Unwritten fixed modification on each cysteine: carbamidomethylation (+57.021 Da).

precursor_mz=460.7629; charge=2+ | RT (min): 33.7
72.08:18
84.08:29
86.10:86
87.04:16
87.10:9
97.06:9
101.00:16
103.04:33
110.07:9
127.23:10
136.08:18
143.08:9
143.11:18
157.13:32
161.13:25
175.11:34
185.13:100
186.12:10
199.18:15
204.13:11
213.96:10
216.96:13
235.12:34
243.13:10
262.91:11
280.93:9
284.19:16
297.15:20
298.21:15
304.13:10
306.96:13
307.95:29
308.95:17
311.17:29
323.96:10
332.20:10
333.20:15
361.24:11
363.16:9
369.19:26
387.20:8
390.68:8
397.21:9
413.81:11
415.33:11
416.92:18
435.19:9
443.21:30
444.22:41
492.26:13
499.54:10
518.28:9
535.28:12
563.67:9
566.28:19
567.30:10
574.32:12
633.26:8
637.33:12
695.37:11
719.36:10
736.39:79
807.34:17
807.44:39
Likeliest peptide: IAVASFQGK
Confidence: good, 95%
Explained intensity: 39% | Cleavages seen: 5 of 8 | Source protein: Protein TolB (L484_023906, W9RDL6) | Stretches of unproven order: S5-Q7, G8-K9
Assignments: 185.13 = b(2) | 86.10 = imm. L/I | 736.39 = y(7) | 807.44 = y(8) | 157.13 = a(2) | 84.08 = imm. K-NH3 | 566.28 = y(5) | 72.08 = imm. V | 284.19 = b(3) | 637.33 = y(6) | 204.13 = y(2) | 186.12 = y(2)-H2O | 719.36 = y(7)-NH3 | 363.16 = internal SFQ | 87.10 = imm. L/I+i

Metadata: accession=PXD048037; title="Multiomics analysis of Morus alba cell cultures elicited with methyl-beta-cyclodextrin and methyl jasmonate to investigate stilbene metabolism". Sample: Morus alba. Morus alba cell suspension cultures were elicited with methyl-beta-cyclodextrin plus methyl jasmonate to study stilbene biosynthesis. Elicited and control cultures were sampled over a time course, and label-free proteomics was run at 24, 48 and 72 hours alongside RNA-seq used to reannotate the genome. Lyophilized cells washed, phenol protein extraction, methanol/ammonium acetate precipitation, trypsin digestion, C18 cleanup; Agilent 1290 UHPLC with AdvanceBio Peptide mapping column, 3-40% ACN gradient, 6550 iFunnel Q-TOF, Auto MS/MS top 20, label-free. Sample conditions: material: suspension culture cells; extract: total protein, phenol extraction, tryptic digest; time: 72 h. Protease for the digest: trypsin. Instrument and fragmentation method: 6550 iFunnel Q-TOF LC/MS, CID.